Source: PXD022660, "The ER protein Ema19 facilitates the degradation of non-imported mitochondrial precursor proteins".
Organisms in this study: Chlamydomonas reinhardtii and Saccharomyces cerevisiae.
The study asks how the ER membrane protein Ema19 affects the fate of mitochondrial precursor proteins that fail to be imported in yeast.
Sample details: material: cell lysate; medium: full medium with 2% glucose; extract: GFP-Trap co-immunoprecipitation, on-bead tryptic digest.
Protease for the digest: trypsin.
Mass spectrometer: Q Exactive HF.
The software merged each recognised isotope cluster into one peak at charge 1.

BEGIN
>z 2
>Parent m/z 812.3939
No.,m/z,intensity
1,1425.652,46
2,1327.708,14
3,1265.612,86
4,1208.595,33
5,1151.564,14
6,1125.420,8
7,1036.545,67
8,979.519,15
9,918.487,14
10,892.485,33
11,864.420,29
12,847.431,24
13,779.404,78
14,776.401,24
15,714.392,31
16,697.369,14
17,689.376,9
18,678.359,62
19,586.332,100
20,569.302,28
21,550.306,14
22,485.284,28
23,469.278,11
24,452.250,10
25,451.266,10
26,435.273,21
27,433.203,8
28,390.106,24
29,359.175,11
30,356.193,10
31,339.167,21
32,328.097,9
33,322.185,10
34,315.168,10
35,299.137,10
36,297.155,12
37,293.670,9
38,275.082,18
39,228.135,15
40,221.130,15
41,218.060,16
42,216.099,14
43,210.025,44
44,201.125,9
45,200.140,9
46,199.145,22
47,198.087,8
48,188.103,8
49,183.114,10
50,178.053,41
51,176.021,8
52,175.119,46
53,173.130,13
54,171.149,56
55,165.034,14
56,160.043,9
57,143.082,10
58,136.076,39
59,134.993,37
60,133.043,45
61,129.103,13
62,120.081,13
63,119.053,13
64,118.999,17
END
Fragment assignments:
ion	m/z
y1	175.119
y2	322.185
y3	435.273
y4	550.306
y6	678.359
y7	779.404
y8	892.485
y9	979.519
y10	1036.545
y11	1151.564
y12	1208.595
y13	1265.612
y14	1425.652
b2	199.145
b3	359.175
a2	171.149
internal SL-CO	173.130
internal SL-H2O	183.114
internal SL	201.125
internal C[Carbamidomethyl]G	218.060
internal C[Carbamidomethyl]GG	275.082
internal C[Carbamidomethyl]GGD	390.106
immonium F	120.081
immonium C(cam)	133.043
First choice: VVC[Carbamidomethyl]GGDGSLTGADLFR (very strong, 99%)
Modified residues: carbamidomethylation on C3
Elemental formula: C68H110N20O24S
Calculated monoisotopic mass: 1622.7723 Da
Species: Saccharomyces cerevisiae
Cleavage: one end was not made by the enzyme